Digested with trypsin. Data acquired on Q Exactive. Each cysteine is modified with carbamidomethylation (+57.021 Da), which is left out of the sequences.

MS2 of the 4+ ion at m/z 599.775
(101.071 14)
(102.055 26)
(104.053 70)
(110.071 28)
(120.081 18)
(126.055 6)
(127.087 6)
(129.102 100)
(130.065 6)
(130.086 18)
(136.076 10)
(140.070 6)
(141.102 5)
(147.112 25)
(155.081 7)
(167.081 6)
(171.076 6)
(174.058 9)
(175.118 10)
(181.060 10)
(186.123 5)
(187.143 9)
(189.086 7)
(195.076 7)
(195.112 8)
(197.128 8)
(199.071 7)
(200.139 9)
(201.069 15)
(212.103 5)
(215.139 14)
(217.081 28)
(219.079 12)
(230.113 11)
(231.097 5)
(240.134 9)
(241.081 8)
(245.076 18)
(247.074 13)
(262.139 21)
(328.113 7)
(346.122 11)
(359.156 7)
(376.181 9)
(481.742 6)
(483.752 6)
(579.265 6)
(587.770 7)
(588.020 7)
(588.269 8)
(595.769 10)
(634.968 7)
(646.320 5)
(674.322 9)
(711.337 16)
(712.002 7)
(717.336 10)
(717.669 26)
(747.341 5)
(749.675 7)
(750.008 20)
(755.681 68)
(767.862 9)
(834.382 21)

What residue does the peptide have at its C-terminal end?
Residue: lysine (K).

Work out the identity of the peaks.
147.112 (y1); 262.139 (y2); 376.181 (y3); 834.382 (y7); 481.742 (y8 2+); 646.320 (y11 2+); 767.862 (y13 2+); 674.322 (y17 3+); 717.336 (y18 3+); 755.681 (y19 3+); 247.074 (b2); 129.102 (y1-H2O); 130.086 (y1-NH3); 359.156 (y3-NH3); 219.079 (a2); 328.113 (int DET-H2O); 346.122 (int DET); 101.071 (imm(Q)); 102.055 (imm(E)); 104.053 (imm(M))

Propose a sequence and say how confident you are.
1. MDETQEKNEESLKSEEINDK	99%